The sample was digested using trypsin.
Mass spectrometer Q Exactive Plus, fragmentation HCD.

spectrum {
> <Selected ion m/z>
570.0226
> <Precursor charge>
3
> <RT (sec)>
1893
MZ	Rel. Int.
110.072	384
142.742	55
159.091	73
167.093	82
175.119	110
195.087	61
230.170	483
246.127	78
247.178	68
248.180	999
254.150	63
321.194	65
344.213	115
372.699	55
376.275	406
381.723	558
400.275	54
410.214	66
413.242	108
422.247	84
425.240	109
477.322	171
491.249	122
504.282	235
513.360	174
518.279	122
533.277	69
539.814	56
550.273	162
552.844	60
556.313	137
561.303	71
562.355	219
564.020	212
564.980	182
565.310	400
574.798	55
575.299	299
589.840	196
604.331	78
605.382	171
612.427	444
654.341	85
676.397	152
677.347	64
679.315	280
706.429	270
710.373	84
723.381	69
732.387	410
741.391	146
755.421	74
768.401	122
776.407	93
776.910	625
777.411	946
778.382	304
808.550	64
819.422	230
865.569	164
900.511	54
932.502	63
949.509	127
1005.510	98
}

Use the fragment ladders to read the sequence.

At charge 3+, a precursor m/z of 570.0226 gives a neutral mass of 1707.046 Da.

y-ion series, C-terminus onward, starting at 19.018 (water plus a proton):
y1 376.275: +357.257 = K(+229.16)
y2 477.322: +101.047 = T
y3 605.382: +128.060 = Q
y4 706.429: +101.047 = T
y6 900.511: +194.082 = a gap that fits G + H (order open)
End of the y ladder to MH+: 807.54 = a stretch that the mass alone does not identify

The b-ion series, read from the N-terminus, with a start of 1.007 (one proton):
b2 400.275: +399.268 = a gap that fits A + V, or G + L/I, after taking off the terminal +229.16 (order open)
b3 513.360: +113.085 = L/I
b4 612.427: +99.067 = V
b6 808.550: +196.123 = a gap that fits P + V (order open)
b7 865.569: +57.019 = G

Across the two ladders, b 865.569 to the complement of y 706.429: 137.06 = H

What the steps support is [399.268 Da]LV[196.123 Da]GHTQTK[+229.1629]; they leave the rest open. I and L are not distinguished.

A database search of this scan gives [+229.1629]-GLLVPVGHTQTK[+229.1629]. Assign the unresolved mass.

Gap 399.268 -> [+229.1629]-GL (399.268)
Gap 196.123 -> PV (196.121)
The peptide's calculated mass is 1707.045 Da.

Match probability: 0.99
Explained peaks: tag ion 230.17 | b4 612.43 | y1 376.28 | H immonium 110.07 | y4 706.43 | precursor-H2O^3 564.02 | y9-NH3^2 589.84 | b3 513.36 | y3 605.38 | y2 477.32 | b7 865.57 | y5-H2O^2 413.24 | y5^2 422.25 | b6 808.55 | internal PVG 254.15 | y8-H2O^2 539.81 | y6 900.51 | b2 400.28